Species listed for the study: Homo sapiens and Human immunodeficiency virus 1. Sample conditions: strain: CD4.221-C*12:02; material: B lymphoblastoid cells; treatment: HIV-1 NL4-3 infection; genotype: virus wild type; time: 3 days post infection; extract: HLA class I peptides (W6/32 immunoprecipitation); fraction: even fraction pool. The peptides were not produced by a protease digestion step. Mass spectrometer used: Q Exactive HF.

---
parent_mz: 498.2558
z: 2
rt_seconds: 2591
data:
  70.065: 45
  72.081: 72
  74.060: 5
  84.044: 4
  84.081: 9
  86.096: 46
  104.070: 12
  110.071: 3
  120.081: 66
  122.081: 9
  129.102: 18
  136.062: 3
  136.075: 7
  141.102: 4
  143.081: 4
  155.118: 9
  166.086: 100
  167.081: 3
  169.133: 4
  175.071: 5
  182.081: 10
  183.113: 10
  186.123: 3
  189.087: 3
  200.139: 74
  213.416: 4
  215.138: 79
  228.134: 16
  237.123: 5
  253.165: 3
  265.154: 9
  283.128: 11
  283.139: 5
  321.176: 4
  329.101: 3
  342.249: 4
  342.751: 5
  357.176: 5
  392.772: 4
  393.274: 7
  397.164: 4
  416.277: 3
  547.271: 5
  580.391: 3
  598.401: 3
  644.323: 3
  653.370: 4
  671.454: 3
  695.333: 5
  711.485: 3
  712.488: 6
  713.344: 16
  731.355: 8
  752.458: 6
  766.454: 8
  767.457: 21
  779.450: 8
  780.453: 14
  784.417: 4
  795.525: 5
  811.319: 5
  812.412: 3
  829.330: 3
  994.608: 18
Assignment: STKTEPSVF 98%
Theoretical neutral mass: 994.4971 Da; Mass error: -0.1 ppm; Intensity explained: 41%; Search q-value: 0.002; Protein: Deubiquitinating protein VCPIP1 (VCPIP1, Q96JH7); Order taken from the database: S1-T2, K3-E5
Peak annotations:
ion	m/z
Imm-P	70.07
Imm-V	72.08
Imm-T	74.06
Imm-E-18	84.04
Imm-K-17	84.08
Imm-F	120.08
y1	166.09
b2	189.09
y2	265.15
b7-18^2	357.18
b5	547.27
b6	644.32
b7-18	713.34
b7	731.36
b8-18	812.41